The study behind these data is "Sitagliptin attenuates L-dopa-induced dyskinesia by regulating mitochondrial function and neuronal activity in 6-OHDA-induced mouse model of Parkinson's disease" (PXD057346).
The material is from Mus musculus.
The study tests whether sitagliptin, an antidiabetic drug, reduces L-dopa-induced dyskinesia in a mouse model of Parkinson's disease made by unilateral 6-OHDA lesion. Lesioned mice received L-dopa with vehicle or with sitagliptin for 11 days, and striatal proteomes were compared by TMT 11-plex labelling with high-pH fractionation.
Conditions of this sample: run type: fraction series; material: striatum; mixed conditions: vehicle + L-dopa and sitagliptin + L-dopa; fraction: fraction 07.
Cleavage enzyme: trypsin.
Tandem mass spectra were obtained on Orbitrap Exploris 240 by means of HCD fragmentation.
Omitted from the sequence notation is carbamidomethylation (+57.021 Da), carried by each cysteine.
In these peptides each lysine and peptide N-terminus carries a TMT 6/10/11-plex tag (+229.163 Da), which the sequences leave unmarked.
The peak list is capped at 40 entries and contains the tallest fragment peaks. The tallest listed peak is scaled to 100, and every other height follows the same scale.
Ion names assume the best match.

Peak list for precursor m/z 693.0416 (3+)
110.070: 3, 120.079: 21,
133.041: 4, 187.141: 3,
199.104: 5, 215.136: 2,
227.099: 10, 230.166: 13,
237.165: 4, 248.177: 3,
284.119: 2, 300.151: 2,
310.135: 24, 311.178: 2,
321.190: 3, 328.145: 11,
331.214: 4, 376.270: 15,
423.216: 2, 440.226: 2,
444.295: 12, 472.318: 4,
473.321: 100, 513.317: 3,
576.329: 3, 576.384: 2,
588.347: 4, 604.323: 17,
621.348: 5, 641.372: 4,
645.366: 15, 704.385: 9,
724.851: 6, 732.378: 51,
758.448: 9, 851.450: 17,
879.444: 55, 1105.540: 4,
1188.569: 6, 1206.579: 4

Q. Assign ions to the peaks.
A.
376.27 y1 +K
473.32 y2 +P
237.17 y2++
588.35 y3 +D
645.37 y4 +G
758.45 y5 +L
331.21 b1 +T
444.30 b2 +L
604.32 b3 +C
732.38 b4 +Q
879.44 b5 +F
1105.54 b7 +PE
1206.58 b8 +T
1188.57 b8-H2O
576.33 a3
704.39 a4
851.45 a5
187.14 int(TL-CO)
199.10 int(PE-CO)
215.14 int(TL)
227.10 int(PE)
310.14 int(PET-H2O)
328.15 int(PET)
120.08 immonium F
133.04 immonium C(cam)
230.17 cleaved tag

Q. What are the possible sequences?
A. {"TLCQFPETLLGDPK": "99%"}

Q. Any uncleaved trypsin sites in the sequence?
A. The peptide contains none.

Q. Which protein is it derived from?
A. Potassium voltage-gated channel subfamily A member 3 (Kcna3, P16390), residues 74 to 87.